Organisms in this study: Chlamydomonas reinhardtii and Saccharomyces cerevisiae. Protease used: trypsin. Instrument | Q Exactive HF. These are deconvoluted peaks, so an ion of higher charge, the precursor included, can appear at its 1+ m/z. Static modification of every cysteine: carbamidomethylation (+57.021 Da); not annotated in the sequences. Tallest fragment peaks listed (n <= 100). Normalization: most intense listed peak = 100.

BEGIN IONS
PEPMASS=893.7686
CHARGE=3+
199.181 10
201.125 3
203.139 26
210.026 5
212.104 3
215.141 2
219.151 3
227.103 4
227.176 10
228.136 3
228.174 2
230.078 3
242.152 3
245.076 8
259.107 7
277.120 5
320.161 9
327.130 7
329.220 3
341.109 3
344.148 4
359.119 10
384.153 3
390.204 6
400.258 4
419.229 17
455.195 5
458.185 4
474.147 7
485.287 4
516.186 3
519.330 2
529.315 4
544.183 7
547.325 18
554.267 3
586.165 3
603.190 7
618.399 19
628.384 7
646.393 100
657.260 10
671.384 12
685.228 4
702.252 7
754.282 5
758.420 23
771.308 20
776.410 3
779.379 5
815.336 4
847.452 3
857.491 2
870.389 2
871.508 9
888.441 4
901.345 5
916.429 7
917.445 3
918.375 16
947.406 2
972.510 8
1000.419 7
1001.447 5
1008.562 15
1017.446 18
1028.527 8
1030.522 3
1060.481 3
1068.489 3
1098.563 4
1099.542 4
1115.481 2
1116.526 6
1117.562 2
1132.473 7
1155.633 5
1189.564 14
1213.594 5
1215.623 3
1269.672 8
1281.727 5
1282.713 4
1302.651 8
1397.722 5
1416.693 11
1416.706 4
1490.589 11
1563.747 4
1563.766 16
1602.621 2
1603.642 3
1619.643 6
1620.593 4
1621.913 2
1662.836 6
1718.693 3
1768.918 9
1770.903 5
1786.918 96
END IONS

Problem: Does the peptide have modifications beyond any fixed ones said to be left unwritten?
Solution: No, none.

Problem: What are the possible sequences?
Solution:
#1 KVTAFVPNDGCLNFVDENDEVLLA, near certain, 99%

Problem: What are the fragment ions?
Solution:
| m/z | ion |
|---|---|
| 203.139 | y(2) |
| 228.174 | b(2) |
| 320.161 | internal-TAF |
| 327.130 | internal-PND |
| 329.220 | b(3) |
| 341.109 | internal-DEN-H2O |
| 344.148 | internal-VDE |
| 359.119 | internal-DEN |
| 384.153 | internal-PNDG |
| 400.258 | b(4) |
| 419.229 | internal-VTAF |
| 474.147 | internal-DEND |
| 519.330 | a(5) |
| 529.315 | b(5)-H2O |
| 544.183 | internal-PNDGC |
| 547.325 | b(5) |
| 618.399 | a(6) |
| 628.384 | b(6)-H2O |
| 646.393 | b(6) |
| 857.491 | b(8) |
| 972.510 | b(9) |
| 1068.489 | b(19)^2 |
| 1189.564 | b(11) |
| 1302.651 | b(12) |
| 1416.693 | b(13) |
| 1563.766 | b(14) |
| 1662.836 | b(15) |

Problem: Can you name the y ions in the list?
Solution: y2.